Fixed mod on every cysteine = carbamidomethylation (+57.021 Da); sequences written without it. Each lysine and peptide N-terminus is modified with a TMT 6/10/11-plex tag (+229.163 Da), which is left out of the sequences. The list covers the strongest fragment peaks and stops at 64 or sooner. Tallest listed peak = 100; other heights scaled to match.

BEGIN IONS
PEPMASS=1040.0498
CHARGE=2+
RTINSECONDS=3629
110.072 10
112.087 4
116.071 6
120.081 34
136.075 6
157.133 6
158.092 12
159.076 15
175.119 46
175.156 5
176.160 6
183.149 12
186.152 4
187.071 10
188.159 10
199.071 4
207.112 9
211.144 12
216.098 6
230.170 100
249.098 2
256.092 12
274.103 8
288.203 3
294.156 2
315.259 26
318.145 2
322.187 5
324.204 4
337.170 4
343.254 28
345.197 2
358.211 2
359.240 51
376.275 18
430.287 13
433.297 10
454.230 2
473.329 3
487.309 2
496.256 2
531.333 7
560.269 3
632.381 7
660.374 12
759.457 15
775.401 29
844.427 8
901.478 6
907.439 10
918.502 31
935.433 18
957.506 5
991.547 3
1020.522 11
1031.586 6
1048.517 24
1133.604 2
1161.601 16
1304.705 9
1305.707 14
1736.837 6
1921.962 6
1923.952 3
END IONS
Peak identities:
y1	175.119
y2	288.203
y3	359.240
y8	918.502
y9	1031.586
y11	1304.705
y15	1736.837
b1	343.254
b2	430.287
b3	531.333
b4	660.374
b5	775.401
b6	935.433
b7	1048.517
b8	1161.601
y1-NH3	158.092
y8-NH3	901.478
a1	315.259
a4	632.381
a6	907.439
a7	1020.522
a8	1133.604
DA-CO internal	159.076
IP-CO internal	183.149
DA internal	187.071
IP internal	211.144
SDA-H2O internal	256.092
SDA internal	274.103
PLF internal	358.211
PLFSD internal	560.269
imm(R-NH3)	112.087
imm(F)	120.081
intact tag	230.170
y11 isotope	1305.707
Match: LSTEDCLIPLFSDALR
Probability correct: 0.99
Alternatives: none close
Molecular formula: C89[13C]4H152N21[15N]O29S
Monoisotopic mass: 2078.0921 Da
Matched intensity: 78%
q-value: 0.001
Source protein: Serine/threonine-protein kinase SMG1 (Smg1, Q8BKX6)
Location: 1366-1381

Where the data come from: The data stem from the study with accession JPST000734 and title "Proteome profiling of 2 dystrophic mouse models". In terms of species, the sample is from Mus musculus. The sample: strain: C57BL/6 background; material: tibialis anterior muscle; health: mixed: healthy and Duchenne muscular dystrophy models; time: 16 weeks of age; multiplexed genotypes: wild type, mdx, mdx52 (3 mice each); fraction: IEF fraction 13. The proteins underwent trypsin digestion. Fragmentation was carried out by HCD, with Q Exactive as the instrument.